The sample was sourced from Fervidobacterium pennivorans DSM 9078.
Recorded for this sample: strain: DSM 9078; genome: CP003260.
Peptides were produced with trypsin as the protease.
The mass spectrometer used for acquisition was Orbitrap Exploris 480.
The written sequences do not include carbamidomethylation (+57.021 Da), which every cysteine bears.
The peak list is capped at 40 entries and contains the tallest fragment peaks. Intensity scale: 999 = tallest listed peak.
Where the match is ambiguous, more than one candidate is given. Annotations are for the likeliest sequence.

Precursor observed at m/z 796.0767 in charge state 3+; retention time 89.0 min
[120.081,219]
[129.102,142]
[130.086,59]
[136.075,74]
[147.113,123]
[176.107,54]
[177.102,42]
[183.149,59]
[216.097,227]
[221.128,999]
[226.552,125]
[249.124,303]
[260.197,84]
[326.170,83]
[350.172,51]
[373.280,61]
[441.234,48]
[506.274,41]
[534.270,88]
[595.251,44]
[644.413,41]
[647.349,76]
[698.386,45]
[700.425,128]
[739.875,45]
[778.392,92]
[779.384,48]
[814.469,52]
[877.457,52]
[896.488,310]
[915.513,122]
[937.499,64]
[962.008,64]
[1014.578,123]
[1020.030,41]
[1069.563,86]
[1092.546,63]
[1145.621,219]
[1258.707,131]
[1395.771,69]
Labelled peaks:
y1 +K	147.113
y2 +I	260.197
y3 +L	373.280
y6 +PTE	700.425
y7 +N	814.469
y8 +T	915.513
y9 +V	1014.578
y10 +M	1145.621
y11 +L	1258.707
y12 +H	1395.771
y12^2+	698.386
y16^2+	896.488
y17^2+ +M	962.008
b2 +TF	249.124
b3 +T	350.172
b5 +NM	595.251
y1-H2O	129.102
y1-NH3	130.086
a2	221.128
internal TN	216.097
internal PID	326.170
internal PTEL	441.234
internal PIDAH	534.270
internal PIDAHL	647.349
F immonium	120.081
Possible peptides: {"TFTNMPIDAHLMVTNPTELIK": "99%"}
PTMs: none
Calculated monoisotopic mass: 2385.2072 Da
Share of listed intensity explained: 81%
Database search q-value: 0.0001
Protein match: Ribulose-phosphate 3-epimerase (rpe, H9UCF7)
Species: Fervidobacterium pennivorans
Neutral mass: 2385.208 Da